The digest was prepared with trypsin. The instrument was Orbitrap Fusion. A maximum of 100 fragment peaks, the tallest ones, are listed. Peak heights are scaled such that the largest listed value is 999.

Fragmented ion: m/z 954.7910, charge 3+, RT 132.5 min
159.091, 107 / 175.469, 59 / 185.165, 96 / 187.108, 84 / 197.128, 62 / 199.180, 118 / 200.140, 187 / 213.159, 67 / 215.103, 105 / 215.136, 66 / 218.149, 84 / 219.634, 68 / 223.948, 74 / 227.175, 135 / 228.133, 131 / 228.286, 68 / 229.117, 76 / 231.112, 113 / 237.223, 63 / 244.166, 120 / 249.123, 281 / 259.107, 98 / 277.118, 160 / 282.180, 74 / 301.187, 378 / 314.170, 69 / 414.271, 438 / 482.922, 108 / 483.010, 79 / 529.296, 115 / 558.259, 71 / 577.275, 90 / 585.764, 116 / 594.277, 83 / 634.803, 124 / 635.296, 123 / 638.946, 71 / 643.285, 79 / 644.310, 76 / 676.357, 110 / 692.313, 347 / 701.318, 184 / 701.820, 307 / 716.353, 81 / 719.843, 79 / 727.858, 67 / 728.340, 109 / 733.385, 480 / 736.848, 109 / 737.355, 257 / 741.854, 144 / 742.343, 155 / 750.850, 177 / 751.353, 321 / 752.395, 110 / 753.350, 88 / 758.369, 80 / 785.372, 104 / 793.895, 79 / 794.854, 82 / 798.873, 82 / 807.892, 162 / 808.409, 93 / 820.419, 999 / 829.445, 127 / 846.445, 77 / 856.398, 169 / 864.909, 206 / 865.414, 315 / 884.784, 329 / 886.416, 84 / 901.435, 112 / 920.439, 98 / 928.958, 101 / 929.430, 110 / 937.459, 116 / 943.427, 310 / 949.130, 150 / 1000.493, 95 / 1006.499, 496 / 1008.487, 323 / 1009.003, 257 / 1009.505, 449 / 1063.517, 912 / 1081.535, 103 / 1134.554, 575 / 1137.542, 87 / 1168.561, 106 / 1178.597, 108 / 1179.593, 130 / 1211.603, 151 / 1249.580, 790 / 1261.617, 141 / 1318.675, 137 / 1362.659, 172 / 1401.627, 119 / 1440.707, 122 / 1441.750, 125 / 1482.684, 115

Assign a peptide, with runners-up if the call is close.
#1 EFSNDTEHKVVDVIDAGWSGFDIGPK (prob. 0.99)

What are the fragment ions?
{"159.091": "Imm-W", "185.165": "int VI-CO", "187.108": "int VD-CO", "213.159": "int VI", "215.103": "int VD", "229.117": "int ID", "244.166": "y2", "249.123": "a2", "259.107": "b2-H2O", "277.118": "b2", "301.187": "y3", "314.170": "int VVD", "414.271": "y4", "529.296": "y5", "585.764": "b10-NH3++", "594.277": "b10++", "634.803": "b11-H2O++", "635.296": "b11-NH3++", "676.357": "y6", "692.313": "b12-H2O++", "701.318": "b12++", "701.820": "b12++ 13C", "716.353": "y7-NH3", "733.385": "y7", "741.854": "b13-H2O++", "742.343": "b13-NH3++", "750.850": "b13++", "751.353": "b13++ 13C", "798.873": "b14-NH3++", "820.419": "y8", "856.398": "b15-NH3++", "864.909": "b15++", "865.414": "b15++ 13C", "1006.499": "y9", "1063.517": "y10", "1134.554": "y11", "1249.580": "y12", "1362.659": "y13", "1401.627": "b12", "1482.684": "b13-H2O"}

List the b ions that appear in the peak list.
b2, b10, b12, b13 and b15.